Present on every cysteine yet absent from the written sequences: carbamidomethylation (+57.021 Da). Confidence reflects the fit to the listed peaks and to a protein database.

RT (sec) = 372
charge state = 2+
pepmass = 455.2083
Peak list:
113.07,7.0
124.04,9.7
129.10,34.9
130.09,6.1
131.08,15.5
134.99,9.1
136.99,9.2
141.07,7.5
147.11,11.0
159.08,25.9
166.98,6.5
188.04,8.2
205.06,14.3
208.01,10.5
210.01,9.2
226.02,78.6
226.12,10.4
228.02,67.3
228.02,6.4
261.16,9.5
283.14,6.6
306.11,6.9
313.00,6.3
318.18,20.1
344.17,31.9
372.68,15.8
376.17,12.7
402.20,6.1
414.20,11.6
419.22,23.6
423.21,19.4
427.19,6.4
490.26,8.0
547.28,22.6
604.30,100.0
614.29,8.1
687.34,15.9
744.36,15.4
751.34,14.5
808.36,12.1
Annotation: y1 +K (147.11), y2 +N (261.16), y3 +G (318.18), y4 +T (419.22), y5 +A (490.26), y6 +G (547.28), y7 +G (604.30), y8 +M[Oxidation] (751.34), y8++ (376.17), y9 +G (808.36), b2 +TG (159.08), b3 +M[Oxidation] (306.11), y1-H2O (129.10), y1-NH3 (130.09), y4-NH3 (402.20), y8-CH4SO (687.34), y8-CH4SO++ (344.17), y9-CH4SO (744.36), b2-H2O (141.07), b6-CH4SO (427.19), a2 (131.08), p-CH4SO++ (423.21), internal GM[Oxidation] (205.06)
Possible peptides:
1. TGM[Oxidation]GGATGNK (prob. 0.99)
Modifications: oxidation on M3; Elemental formula: C34H60N12O15S; Theoretical neutral mass: 908.4022 Da; Precursor mass error: -0.1 ppm; Cleavages seen: 9 of 9; Source protein: Synaptojanin-1 (SYNJ1, O43426); Residues: 660-669; Organism: Homo sapiens; Residues the ladder does not order: none

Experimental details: The sample was taken from Homo sapiens. The proteins had been digested by trypsin. Fragmentation was done with HCD.